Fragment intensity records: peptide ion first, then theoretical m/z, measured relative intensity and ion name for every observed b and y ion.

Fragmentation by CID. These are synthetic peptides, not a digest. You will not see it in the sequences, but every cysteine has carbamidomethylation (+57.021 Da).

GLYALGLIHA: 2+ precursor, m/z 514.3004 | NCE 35
171.113	4	b2
227.114	42	y2
255.655	1	y5++
312.197	1	y6++
334.176	26	b3
340.198	28	y3
405.213	61	b4
429.248	55	y8++
453.282	26	y4
469.777	100	b9++
485.790	1	y9++
510.303	1	y5
518.297	4	b5
575.319	22	b6
623.388	50	y6
688.403	18	b7
694.425	32	y7
801.487	20	b8
857.488	21	y8
938.546	1	b9

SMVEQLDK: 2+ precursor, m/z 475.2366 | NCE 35
147.113	1	y1
219.080	29	b2
262.140	7	y2
316.666	1	y5++
318.148	8	b3
366.200	6	y6++
375.224	3	y3
431.721	3	y7++
447.191	3	b4
503.282	5	y4
575.249	2	b5
632.325	31	y5
688.333	5	b6
731.393	100	y6
803.360	5	b7
862.434	1	y7

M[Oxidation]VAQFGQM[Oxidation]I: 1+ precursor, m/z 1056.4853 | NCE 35
318.148	3	b3
407.196	5	y3
446.207	13	b4
464.217	10	y4
593.275	57	b5
611.286	100	y5
650.297	14	b6
739.344	66	y6
778.355	50	b7
810.381	76	y7
909.450	3	y8
925.391	94	b8

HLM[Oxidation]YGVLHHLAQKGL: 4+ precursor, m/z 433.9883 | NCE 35
132.102	1	y1
159.113	2	y3++
189.123	2	y2
199.596	4	b3++
223.142	2	y4++
251.150	13	b2
256.157	1	y7+++
281.128	8	b4++
301.843	3	y8+++
309.639	47	b5++
315.203	5	y6++
317.218	4	y3
323.165	1	b8+++
339.538	29	y9+++
359.173	5	b6++
368.852	5	b9+++
372.561	11	y10+++
383.732	11	y7++
391.568	12	y11+++
398.186	27	b3
406.546	6	b10+++
415.715	12	b7++
445.277	5	y4
452.262	39	y8++
472.912	2	b12+++
484.245	3	b8++
494.934	4	y13+++
508.804	100	y9++
515.610	45	b13+++
516.314	12	y5
532.629	7	y14+++
534.617	5	b14+++
552.774	23	b9++
558.338	95	y10++
561.249	17	b4
586.849	48	y11++
609.316	4	b10++
618.270	34	b5
629.398	5	y6
644.835	1	b11++
668.380	5	y12++
708.864	3	b12++
717.339	15	b6
766.457	11	y7
798.440	1	y14++
801.422	1	b14++
830.423	1	b7
903.516	1	y8
967.482	1	b8
1016.600	1	y9

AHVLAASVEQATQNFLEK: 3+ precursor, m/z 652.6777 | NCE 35
195.123	1	y3++
209.103	5	b2
211.132	1	b4++
276.155	13	y2
282.169	1	b6++
308.172	8	b3
325.679	1	y5++
325.685	1	b7++
375.219	16	b8++
389.239	18	y3
421.256	6	b4
439.740	25	b9++
440.232	25	y7++
475.751	10	y8++
492.293	11	b5
503.769	35	b10++
536.308	17	y4
539.288	82	b11++
539.780	82	y9++
563.330	15	b6
589.812	26	b12++
604.301	25	y10++
650.351	1	y5
650.362	1	b7
697.352	4	y12++
710.863	18	b14++
732.870	5	y13++
749.430	45	b8
768.389	4	y14++
778.409	36	y6
784.397	35	b15++
824.931	2	y15++
874.465	5	y16++
878.473	31	b9
879.457	77	y7
905.460	100	b17++
950.494	26	y8
1006.532	18	b10
1077.569	9	b11
1078.553	13	y9
1178.616	1	b12
1207.595	5	y10
1306.664	1	y11
1306.675	1	b13
1393.696	1	y12
1420.718	1	b14

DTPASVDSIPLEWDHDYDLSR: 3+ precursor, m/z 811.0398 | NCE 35
262.151	1	y2
314.135	1	b3
327.166	1	y5++
375.235	3	y3
384.680	1	y6++
385.172	4	b4
453.209	2	y7++
472.204	2	b5
490.262	1	y4
510.723	1	y8++
571.272	4	b6
603.762	4	y9++
653.325	1	y5
668.284	3	y10++
686.299	2	b7
724.826	1	y11++
768.352	2	y6
773.331	32	b8
773.352	32	y12++
829.894	13	y13++
832.384	1	b15++
873.410	22	y14++
886.415	4	b9
889.897	1	b16++
905.411	1	y7
930.924	100	y15++
971.429	1	b17++
980.458	47	y16++
983.468	1	b10
1020.438	3	y8
1023.974	61	y17++
1028.942	1	b18++
1059.492	18	y18++
1096.552	1	b11
1108.019	69	y19++
1206.517	1	y9
1225.595	1	b12
1335.560	1	y10
1448.644	1	y11
1526.701	1	b14
1545.697	1	y12